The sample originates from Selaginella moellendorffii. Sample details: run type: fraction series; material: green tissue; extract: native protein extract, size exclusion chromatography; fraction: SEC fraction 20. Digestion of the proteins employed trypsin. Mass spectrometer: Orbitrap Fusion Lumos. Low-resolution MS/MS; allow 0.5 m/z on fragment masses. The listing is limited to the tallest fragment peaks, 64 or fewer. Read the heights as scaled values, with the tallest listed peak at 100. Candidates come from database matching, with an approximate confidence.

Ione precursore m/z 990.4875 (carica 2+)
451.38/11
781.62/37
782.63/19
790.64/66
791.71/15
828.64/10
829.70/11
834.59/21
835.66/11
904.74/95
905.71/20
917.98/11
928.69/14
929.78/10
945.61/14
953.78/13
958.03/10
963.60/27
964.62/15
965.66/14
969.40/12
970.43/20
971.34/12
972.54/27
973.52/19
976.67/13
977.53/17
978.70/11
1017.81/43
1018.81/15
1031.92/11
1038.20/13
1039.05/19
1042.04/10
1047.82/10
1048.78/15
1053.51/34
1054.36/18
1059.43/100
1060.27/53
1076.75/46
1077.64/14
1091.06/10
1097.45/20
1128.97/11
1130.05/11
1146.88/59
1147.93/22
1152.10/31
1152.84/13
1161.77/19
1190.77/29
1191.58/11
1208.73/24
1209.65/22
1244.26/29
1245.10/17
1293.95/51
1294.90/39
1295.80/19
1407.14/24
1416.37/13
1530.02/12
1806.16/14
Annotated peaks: y3 451.38, y6 790.64, y7 904.74, y8 1017.81, y9 1146.88, y10 1293.95, y11 1407.14, b7 834.59, b8 963.60, b9 1076.75, b10 1190.77, b13 1530.02, b15 1806.16, b8-H2O 945.61, y6 isotope 791.71, b7 isotope 835.66, y7 isotope 905.71, b8 isotope 964.62, y8 isotope 1018.81, b9 isotope 1077.64, y9 isotope 1147.93, b10 isotope 1191.58, y10 isotope 1294.90
Top hit: AEDEELFELNPLEYIR
Conf.: 0.99
Calculated monoisotopic mass: 1978.9524 Da | Error: +4.1 ppm | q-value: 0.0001 | Neutral mass: 1978.960 Da